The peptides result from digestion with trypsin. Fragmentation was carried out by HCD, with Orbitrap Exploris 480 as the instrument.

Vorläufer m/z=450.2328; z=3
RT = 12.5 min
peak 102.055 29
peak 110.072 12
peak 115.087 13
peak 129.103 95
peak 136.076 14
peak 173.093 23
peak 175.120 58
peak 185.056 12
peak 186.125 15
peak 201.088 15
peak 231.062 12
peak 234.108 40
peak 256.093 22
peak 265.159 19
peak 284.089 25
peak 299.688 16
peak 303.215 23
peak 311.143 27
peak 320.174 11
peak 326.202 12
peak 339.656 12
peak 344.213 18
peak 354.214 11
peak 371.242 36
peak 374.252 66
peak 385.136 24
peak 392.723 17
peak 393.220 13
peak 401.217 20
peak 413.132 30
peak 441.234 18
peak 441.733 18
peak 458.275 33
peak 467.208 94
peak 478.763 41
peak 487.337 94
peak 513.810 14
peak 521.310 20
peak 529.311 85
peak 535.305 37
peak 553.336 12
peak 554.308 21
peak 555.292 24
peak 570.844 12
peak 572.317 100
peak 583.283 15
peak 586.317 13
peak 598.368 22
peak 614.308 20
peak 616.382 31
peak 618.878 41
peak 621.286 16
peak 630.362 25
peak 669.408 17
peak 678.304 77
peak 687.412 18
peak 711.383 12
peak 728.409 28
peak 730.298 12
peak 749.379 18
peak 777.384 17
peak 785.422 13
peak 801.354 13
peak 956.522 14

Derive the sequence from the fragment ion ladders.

The precursor at m/z 450.2328, charge 3+, has a neutral mass of 1347.677 Da.

y fragments, read from the C-terminus, starting with one water and one proton (19.018):
y1 175.120: +156.102 = R
y3 371.242: +196.122 = a gap (could be P + V, in either order)
y4 458.275: +87.033 = S
y5 572.317: +114.042 = N
y ion 728.409: +156.092 = a gap (could be R, or G + V, in either order)
y ion 785.422: +57.013 = G
MH+ exceeds the last y ion by 563.26, corresponding to an unresolved gap

b series | from N-terminus | start H+ (1.007):
b2 320.174: +319.167 = a gap (could be R + Y, in either order)
b3 467.208: +147.034 = M(+15.99)
b5 621.286: +154.078 = a gap (could be G + P, in either order)
b6 678.304: +57.018 = G
b7 777.384: +99.080 = V

The complement of y 785.422 lies 97.06 from b 467.208: P

Combined: <319.167>M(ox)PGGVNS<196.122>R. These steps give only the mass of each gap.

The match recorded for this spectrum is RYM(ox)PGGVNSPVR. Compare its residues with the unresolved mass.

319.167: RY, 319.164 by calculation
196.122: PV, 196.121 by calculation
Peptide mass: 1347.672 Da (calculated).

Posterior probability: 99%
Fragment ions:
imm Y 136.076
y1 175.120
y3^2+ 186.125
b3^2+ 234.108
b5^2+ 311.143
b2 320.174
b6^2+ 339.656
y3-NH3 354.214
y3 371.242
y8^2+ 393.220
y4 458.275
b3 467.208
y5-H2O 554.308
y5-NH3 555.292
y5 572.317
b6-CH4SO 614.308
b5 621.286
b6 678.304
y7-NH3 711.383
y7 728.409
a7 749.379
b7 777.384
y8 785.422